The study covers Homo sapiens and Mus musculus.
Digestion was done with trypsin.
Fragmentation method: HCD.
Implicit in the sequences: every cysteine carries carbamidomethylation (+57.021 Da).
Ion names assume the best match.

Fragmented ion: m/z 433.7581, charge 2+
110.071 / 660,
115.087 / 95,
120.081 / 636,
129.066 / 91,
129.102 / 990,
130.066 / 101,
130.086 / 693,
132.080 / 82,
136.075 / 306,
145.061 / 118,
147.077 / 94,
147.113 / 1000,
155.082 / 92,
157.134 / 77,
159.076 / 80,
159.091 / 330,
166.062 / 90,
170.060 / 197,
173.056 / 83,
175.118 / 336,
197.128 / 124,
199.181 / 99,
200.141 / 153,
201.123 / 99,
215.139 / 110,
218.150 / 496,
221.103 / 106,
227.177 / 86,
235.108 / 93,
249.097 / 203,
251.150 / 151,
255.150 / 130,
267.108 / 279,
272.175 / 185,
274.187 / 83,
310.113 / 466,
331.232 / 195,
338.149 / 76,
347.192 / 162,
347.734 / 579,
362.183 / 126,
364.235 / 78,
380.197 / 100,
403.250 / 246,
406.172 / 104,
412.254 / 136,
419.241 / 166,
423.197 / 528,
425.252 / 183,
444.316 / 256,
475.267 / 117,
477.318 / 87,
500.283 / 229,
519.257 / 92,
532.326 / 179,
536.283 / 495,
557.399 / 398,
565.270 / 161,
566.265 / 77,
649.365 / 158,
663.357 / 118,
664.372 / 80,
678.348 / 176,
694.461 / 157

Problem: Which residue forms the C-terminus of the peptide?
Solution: Lysine [K].

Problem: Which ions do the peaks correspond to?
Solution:
- y1, 147.113
- y2, 218.150
- y3, 331.232
- y4, 444.316
- y5, 557.399
- y6, 694.461
- y6++, 347.734
- b1, 173.056
- b2, 310.113
- b3, 423.197
- b4, 536.283
- b5, 649.365
- y1-H2O, 129.102
- y1-NH3, 130.086
- y2-H2O, 200.141
- y2-NH3, 201.123
- a1, 145.061
- internal-LL-CO, 199.181
- internal-LL, 227.177
- internal-HL, 251.150
- internal-HLL, 364.235
- internal-HLLL, 477.318
- imm(H), 110.071

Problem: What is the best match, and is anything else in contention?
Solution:
1) (+43.01)-EHLLLAK (90%)

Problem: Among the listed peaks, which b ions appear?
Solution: b1, b2, b3, b4 and b5.

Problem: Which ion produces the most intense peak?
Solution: What appears at m/z 147.113 is y1, namely the last residue (K), charge 1+.